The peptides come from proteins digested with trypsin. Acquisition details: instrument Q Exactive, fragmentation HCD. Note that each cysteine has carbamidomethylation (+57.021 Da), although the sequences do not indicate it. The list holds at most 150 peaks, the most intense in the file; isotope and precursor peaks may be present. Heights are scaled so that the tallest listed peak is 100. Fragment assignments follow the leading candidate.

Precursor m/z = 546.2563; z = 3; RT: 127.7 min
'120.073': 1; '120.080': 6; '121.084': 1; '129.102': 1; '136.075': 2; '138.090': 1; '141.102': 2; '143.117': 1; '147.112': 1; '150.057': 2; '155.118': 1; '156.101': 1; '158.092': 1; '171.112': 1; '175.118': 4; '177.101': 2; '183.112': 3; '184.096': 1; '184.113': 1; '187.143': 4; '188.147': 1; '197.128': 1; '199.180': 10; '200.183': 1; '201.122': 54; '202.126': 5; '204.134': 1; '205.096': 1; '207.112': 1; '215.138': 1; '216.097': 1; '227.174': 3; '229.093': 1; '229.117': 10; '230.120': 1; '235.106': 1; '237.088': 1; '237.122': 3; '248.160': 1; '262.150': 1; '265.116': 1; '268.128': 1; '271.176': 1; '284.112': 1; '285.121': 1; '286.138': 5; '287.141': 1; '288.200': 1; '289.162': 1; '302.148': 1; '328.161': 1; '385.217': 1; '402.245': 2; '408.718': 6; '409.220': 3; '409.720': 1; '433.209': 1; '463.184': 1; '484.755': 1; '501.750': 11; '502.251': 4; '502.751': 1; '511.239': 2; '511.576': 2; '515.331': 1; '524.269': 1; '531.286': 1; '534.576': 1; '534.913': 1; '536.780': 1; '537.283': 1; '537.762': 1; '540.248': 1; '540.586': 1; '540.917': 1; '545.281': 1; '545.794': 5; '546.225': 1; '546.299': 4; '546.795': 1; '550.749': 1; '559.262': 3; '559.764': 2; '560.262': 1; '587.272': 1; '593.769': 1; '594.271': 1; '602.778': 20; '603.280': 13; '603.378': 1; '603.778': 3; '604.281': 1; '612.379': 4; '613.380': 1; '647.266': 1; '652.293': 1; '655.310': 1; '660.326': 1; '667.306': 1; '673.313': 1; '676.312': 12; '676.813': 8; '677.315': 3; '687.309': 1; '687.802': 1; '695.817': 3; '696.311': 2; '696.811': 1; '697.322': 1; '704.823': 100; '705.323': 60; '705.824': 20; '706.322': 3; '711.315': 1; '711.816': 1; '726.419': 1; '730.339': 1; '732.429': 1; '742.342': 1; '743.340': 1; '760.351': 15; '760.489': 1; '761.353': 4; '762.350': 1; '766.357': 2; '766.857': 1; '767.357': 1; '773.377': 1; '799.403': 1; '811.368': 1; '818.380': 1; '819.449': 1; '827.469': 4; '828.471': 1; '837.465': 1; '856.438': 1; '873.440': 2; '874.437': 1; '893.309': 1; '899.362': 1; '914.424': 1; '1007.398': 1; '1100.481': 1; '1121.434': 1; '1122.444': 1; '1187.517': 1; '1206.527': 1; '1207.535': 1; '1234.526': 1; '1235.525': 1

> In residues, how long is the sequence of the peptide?
14 residues in total.

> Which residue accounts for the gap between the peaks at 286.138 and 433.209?
The spacing comes out at 147.071. That corresponds to phenylalanine (F), residue mass 147.068.

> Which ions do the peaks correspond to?
y1 +R 175.118; y2 +I 288.200; y3 +N 402.245; y4 +E 531.286; y5 +E 660.326; y6^2+ +R 408.718; y8^2+ +AD 501.750; y9^2+ +D 559.262; y10^2+ +S 602.778; y11^2+ +F 676.312; y12^2+ +G 704.823; b2 +DL 229.117; b3 +G 286.138; b4 +F 433.209; y1-NH3 158.092; y2-NH3 271.176; y3-NH3 385.217; y6-NH3 799.403; y7-NH3 914.424; y9-NH3^2+ 550.749; y10-NH3 1187.517; y10-H2O^2+ 593.769; y10-NH3^2+ 594.271; y11-H2O^2+ 667.306; y12-H2O^2+ 695.817; b3-H2O 268.128; a2 201.122; precursor-H2O^3+ 540.248; LG-CO internal 143.117; LG internal 171.112; GF-CO internal 177.101; GF internal 205.096; FS-CO internal 207.112; FS internal 235.106; imm. F 120.080; imm. F 13C 121.084; a2 13C 202.126; b2 13C 230.120; b3 13C 287.141; y6^2+ 13C 409.220; y6^2+ 13C2 409.720; y8^2+ 13C 502.251; y8^2+ 13C2 502.751; precursor-H2O^3+ 13C 540.586; precursor-H2O^3+ 13C2 540.917; y9^2+ 13C 559.764; y9^2+ 13C2 560.262; y10^2+ 13C 603.280; y10^2+ 13C2 603.778; y10^2+ 13C3 604.281; y11^2+ 13C 676.813; y11^2+ 13C2 677.315; y12^2+ 13C 705.323; y12^2+ 13C2 705.824; y12^2+ 13C3 706.322

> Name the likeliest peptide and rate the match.
DLGFSDADREENIR - firm

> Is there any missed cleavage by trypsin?
Count: 1. Location: after R9.

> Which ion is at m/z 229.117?
m/z 229.117 is b2: the first 2 residues (DL), charge 1+.

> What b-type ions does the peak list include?
b2, b3 and b4.